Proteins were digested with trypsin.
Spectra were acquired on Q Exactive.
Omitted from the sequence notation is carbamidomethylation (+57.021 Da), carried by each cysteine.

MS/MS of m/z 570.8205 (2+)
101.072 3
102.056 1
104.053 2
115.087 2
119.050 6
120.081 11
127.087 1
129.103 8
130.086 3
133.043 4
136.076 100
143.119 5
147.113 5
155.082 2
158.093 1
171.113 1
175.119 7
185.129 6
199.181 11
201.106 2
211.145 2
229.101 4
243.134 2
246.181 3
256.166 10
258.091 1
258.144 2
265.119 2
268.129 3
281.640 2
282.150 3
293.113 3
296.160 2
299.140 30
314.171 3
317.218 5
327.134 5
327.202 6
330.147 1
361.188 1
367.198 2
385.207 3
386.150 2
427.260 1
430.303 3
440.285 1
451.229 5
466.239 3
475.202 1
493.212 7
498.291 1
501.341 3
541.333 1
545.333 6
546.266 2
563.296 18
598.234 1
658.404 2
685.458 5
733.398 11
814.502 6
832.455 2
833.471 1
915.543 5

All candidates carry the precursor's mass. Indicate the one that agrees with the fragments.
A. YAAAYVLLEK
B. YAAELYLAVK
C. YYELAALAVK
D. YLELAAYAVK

The peptide is YYELAALAVK (C).

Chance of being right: 0.99
Peak assignments:
- 136.08: imm(Y)
- 299.14: a2
- 256.17: int(LAA)
- 129.10: y1-H2O
- 327.20: int(AALA)
- 185.13: int(LA)
- 814.50: y8
- 147.11: y1
- 143.12: int(AV-CO)
- 317.22: y3
- 327.13: b2
- 685.46: y7
- 246.18: y2
- 293.11: int(YE)
- 314.17: int(ELA)
- 430.30: y4
- 385.21: int(ELAA)
- 501.34: y5
- 130.09: y1-NH3
- 243.13: int(EL)
- 265.12: int(YE-CO)
- 296.16: int(ELA-H2O)
- 102.06: imm(E)
- 171.11: int(AV)